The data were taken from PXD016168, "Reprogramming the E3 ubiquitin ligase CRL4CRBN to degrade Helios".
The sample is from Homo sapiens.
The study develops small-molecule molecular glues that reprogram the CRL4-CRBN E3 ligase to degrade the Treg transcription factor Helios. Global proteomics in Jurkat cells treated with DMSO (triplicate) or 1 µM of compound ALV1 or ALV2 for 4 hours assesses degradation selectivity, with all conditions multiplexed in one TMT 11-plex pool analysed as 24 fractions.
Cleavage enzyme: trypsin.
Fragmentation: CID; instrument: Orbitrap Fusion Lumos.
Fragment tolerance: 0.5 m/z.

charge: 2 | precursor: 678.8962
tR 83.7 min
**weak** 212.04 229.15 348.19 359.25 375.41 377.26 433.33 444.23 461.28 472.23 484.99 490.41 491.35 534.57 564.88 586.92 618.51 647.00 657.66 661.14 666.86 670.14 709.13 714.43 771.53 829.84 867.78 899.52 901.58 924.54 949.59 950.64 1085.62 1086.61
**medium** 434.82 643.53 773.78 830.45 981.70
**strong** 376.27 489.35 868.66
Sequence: NNFIPQPIGK[TMT6plex]
Conf.: 99%
Formula: C60[13C]4H102N15[15N]O16; Calculated mass: 1355.7764 Da; Error: +1.0 ppm; Explained intensity: 79%; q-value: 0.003; Protein: E3 ubiquitin-protein ligase UBR5 (UBR5, O95071); Position in protein: 1450-1459; Precursor neutral mass: 1355.778 Da; Order not shown by the fragments: P5-Q6, P7-I8, G9-K10
Assignments: 868.66 = y6, 376.27 = b3 or y1, 489.35 = b4, 643.53 = y4, 434.82 = y6(2+), 433.33 = y2, 461.28 = a4, 670.14 = precursor-H2O(2+), 229.15 = b2, 472.23 = b4-NH3, 714.43 = b6, 491.35 = y7(2+), 924.54 = b8, 490.41 = b4 13C